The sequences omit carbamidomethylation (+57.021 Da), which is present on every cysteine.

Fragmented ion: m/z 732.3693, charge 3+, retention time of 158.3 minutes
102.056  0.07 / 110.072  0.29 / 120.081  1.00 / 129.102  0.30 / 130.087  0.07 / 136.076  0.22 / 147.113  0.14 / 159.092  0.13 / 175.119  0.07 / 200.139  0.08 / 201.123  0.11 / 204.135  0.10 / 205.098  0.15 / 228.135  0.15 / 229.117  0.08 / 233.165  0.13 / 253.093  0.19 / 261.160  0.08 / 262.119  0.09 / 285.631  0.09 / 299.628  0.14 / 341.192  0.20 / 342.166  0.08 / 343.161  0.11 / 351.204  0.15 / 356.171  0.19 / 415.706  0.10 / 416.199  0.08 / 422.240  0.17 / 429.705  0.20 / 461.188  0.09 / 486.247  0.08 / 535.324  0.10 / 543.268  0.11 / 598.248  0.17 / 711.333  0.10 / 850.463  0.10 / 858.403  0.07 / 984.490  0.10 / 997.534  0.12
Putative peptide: DHHAHLFLNIFSDILAGFK (prob. 90%)
Modifications: none; Theoretical neutral mass: 2194.1324 Da; Intensity explained: 76%; Bonds covered: 13 of 18; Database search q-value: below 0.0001; Protein: 4-aminobutyrate aminotransferase, mitochondrial (ABAT, A0ABI7WQ92); Measured neutral mass: 2194.086 Da; Order taken from the database: D1-H2, H3-A4, S12-I14, G17-F18
Fragment matches: 110.07 is immonium H, 120.08 is immonium F, 129.10 is y1-H2O, 130.09 is y1-NH3, 147.11 is y1, 200.14 is internal LN-CO, 201.12 is internal DI-CO, 205.10 is internal GF, 228.14 is internal LN, 229.12 is internal DI, 233.17 is internal LF-CO, 253.09 is b2, 261.16 is internal LF, 299.63 is b5++, 351.20 is y3, 356.17 is b6++, 422.24 is y4, 429.71 is b7++, 461.19 is b4, 486.25 is b8++, 535.32 is y5, 543.27 is b9++, 598.25 is b5, 711.33 is b6, 850.46 is y8, 858.40 is b7, 997.53 is y9

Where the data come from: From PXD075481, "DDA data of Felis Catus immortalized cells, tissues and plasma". The sample is from Felis catus. Experimental condition: material: brain tissue; health: healthy. Proteins were cut into peptides with trypsin. Instrument used: Q Exactive HF. Fragmentation used: HCD.